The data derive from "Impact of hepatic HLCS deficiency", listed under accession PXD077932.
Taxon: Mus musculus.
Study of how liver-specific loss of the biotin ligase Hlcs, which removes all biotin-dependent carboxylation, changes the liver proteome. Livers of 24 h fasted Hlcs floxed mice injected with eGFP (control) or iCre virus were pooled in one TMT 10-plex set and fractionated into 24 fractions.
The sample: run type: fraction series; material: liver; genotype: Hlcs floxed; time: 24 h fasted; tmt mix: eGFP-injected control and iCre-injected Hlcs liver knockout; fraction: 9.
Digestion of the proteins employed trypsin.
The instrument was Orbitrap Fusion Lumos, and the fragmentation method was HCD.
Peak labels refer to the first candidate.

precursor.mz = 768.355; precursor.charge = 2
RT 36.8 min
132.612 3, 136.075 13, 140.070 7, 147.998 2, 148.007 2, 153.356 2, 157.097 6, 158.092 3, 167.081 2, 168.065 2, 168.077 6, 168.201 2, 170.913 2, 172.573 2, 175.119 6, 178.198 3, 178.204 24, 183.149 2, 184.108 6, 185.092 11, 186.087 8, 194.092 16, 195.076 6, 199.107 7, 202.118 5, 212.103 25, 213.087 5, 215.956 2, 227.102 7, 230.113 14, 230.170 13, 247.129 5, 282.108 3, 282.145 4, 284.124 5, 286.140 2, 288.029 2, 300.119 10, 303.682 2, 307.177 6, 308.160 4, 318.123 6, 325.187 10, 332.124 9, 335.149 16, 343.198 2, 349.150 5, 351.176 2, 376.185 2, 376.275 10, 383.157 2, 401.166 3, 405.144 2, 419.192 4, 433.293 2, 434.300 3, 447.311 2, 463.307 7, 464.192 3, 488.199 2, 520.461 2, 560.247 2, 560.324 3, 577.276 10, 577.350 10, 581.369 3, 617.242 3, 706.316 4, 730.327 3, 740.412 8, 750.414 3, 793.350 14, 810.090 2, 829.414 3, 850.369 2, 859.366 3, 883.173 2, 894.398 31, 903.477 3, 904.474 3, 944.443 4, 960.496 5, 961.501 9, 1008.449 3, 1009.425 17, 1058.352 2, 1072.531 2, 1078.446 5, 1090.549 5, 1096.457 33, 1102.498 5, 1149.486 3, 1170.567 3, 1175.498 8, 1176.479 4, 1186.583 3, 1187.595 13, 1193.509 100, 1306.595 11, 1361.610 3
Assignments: 175.119 y1 +R | 335.149 y2 +C(cam) | 464.192 y3 +E | 577.276 y4 +L | 706.316 y5 +E | 793.350 y6 +S | 894.398 y7 +T | 1009.425 y8 +D | 1096.457 y9 +S | 1193.509 y10 +P | 1306.595 y11 +L | 230.113 b2 +QT | 343.198 b3 +L | 158.092 y1-17 | 318.123 y2-17 | 560.247 y4-17 | 1078.446 y9-18 | 1175.498 y10-18 | 1176.479 y10-17 | 212.103 b2-18 | 213.087 b2-17 | 325.187 b3-18 | 202.118 a2 | 157.097 int(PS-28) | 167.081 int(PS-18) | 185.092 int(PS) | 282.108 int(PSD-18) | 300.119 int(PSD) | 401.166 int(PSDT) | 488.199 int(PSDTS) | 617.242 int(PSDTSE)
Rank 1: QTLPSDTSELEC(cam)R
Estimated probability: 99%
PTMs: carbamidomethylation on C12; Molecular formula: C61H102N18O26S; Calculated mass: 1534.6933 Da; Share of listed intensity explained: 53%; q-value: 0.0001; Taxon: Mus musculus; Measured neutral mass: 1534.695 Da